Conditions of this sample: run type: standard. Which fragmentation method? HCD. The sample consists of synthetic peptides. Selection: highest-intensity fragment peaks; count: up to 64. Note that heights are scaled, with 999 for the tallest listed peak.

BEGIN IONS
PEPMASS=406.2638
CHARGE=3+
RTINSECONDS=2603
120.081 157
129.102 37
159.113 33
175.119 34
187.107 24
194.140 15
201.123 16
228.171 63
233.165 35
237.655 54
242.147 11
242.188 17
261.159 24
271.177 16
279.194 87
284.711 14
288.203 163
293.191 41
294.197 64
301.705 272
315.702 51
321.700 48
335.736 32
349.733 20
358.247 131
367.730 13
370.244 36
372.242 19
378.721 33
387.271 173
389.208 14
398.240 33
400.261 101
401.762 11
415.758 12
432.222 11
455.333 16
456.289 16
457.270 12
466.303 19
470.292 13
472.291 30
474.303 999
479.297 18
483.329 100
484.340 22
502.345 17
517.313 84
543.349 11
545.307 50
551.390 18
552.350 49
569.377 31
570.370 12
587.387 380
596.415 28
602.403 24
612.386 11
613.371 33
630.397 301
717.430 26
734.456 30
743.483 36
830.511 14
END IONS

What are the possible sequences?
LKQIFLSVLR
Probability: 0.99

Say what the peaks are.
- 120.08: F immonium
- 159.11: internal SV-28
- 175.12: y1
- 187.11: internal SV
- 194.14: y3^2
- 201.12: internal LS
- 233.17: b4-18^2
- 237.66: y4^2
- 242.19: b2
- 261.16: internal IF
- 271.18: y2-17
- 288.20: y2
- 294.20: y5^2
- 315.70: b5^2
- 367.73: y6^2
- 370.24: b3
- 372.24: b6^2
- 387.27: y3
- 400.26: precursor-18^3
- 415.76: b7^2
- 455.33: a4
- 456.29: y4-18
- 466.30: b4-17
- 474.30: y4
- 479.30: y8-18^2
- 483.33: b4
- 517.31: internal KQIF
- 543.35: y9-18^2
- 552.35: y9^2
- 569.38: y5-18
- 587.39: y5
- 602.40: a5
- 612.39: b5-18
- 613.37: b5-17
- 630.40: b5
- 717.43: y6-17
- 734.46: y6
- 743.48: b6
- 830.51: b7

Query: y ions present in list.
y1, y2, y3, y4, y5, y6 and y9.

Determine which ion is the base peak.
m/z 474.303 is y4: the last 4 residues (SVLR), charge 1+.

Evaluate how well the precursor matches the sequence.
The error is -0.6 ppm relative to the theoretical m/z of 406.2641.

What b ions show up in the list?
b2, b3, b4, b5, b6 and b7.